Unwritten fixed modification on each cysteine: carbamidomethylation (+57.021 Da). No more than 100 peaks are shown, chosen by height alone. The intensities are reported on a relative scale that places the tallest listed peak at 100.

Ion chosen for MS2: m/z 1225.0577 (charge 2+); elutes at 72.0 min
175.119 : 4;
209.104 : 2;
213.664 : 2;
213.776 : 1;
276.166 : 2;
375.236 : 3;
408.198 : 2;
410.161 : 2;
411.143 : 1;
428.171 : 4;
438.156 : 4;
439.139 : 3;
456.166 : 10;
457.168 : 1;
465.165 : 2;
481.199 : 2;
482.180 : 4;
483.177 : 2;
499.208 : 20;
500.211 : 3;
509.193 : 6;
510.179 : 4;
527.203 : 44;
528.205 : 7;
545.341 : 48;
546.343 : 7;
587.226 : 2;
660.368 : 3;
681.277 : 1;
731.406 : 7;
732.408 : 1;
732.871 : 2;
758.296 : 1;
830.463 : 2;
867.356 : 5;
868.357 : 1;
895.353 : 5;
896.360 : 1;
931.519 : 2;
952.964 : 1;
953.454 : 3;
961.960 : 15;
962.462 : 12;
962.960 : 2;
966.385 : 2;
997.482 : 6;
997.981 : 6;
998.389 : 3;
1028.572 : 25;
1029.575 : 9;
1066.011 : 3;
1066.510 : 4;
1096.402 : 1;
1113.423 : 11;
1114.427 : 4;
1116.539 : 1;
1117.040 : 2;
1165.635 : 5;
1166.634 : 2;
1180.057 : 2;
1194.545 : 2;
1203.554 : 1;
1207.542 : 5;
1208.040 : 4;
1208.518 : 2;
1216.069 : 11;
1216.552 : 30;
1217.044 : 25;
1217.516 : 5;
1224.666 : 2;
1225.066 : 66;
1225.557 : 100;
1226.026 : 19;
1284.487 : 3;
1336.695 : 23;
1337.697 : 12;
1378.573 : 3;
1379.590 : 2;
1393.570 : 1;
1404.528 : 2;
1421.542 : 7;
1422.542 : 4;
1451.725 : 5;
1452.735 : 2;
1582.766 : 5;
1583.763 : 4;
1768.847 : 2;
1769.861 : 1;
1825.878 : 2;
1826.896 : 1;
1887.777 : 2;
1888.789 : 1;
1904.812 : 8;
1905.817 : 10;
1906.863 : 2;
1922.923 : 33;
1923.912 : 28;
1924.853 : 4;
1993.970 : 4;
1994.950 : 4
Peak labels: 175.119 [y1], 209.104 [int(HA)], 276.166 [y2], 375.236 [y3], 428.171 [a4], 438.156 [b4-H2O], 456.166 [b4], 457.168 [b4 iso1], 499.208 [a5], 500.211 [a5 iso1], 509.193 [b5-H2O], 527.203 [b5], 528.205 [b5 iso1], 545.341 [y5], 546.343 [y5 iso1], 587.226 [int(PGWMD)], 660.368 [y6], 681.277 [b7], 731.406 [y7], 732.408 [y7 iso1], 867.356 [b8], 868.357 [b8 iso1], 931.519 [y9], 952.964 [y18-H2O^2], 953.454 [y18-NH3^2], 961.960 [y18^2], 962.462 [y18^2 iso1], 962.960 [y18^2 iso2], 997.482 [y19^2], 997.981 [y19^2 iso1], 998.389 [b9], 1028.572 [y10], 1029.575 [y10 iso1], 1066.011 [y20^2], 1066.510 [y20^2 iso1], 1113.423 [b10], 1114.427 [b10 iso1], 1116.539 [y21^2], 1117.040 [y21^2 iso1], 1165.635 [y11], 1166.634 [y11 iso1], 1216.552 [precursor-NH3^2], 1217.044 [precursor-NH3^2 iso1], 1225.066 [precursor^2], 1225.557 [precursor^2 iso1], 1284.487 [b12], 1336.695 [y13], 1337.697 [y13 iso1], 1404.528 [b13-NH3], 1421.542 [b13], 1422.542 [b13 iso1], 1451.725 [y14], 1452.735 [y14 iso1], 1582.766 [y15], 1583.763 [y15 iso1], 1768.847 [y16], 1769.861 [y16 iso1], 1825.878 [y17], 1826.896 [y17 iso1], 1922.923 [y18], 1923.912 [y18 iso1], 1993.970 [y19]
Proposed peptides:
1. CGTHAPGWMDGNHPTVADGIVTR, 99%
Mods: only the fixed ones; Chemical formula: C103H157N33O33S2; Precursor mass error: -2.2 ppm; Backbone bonds with an ion: 18 of 22; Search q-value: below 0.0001; Source protein: UMOD/GP2/OIT3-like D8C domain-containing protein (NEMVEDRAFT_v1g88758, A7RP89); Protein positions: 11-33; Protein's organism: Nematostella vectensis; Observed mass: 2448.101 Da; Residues whose order the peaks leave open: C1-G2, G11-N12, T15-V16, G19-I20

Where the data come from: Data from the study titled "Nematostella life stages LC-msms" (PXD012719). The sample was sourced from Nematostella vectensis. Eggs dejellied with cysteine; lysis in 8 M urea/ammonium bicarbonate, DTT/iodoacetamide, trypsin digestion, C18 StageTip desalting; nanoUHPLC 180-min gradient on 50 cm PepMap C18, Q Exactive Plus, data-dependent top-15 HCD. Protein cleavage by trypsin. Spectra were acquired by HCD fragmentation.